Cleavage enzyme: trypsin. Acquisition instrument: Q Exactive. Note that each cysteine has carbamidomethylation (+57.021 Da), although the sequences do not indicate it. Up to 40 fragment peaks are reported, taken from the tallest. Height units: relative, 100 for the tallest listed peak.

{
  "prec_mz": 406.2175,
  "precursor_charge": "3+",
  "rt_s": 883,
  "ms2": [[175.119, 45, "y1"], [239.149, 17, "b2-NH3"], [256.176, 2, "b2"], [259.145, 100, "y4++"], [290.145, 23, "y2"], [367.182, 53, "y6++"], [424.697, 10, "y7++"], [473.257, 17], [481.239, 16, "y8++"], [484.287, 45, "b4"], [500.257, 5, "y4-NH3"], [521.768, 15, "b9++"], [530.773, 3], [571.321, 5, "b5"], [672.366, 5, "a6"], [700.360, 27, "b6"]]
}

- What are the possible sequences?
  * VRLN(deam)SEARDR | almost certain

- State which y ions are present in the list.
  y1, y2, y4, y6, y7 and y8.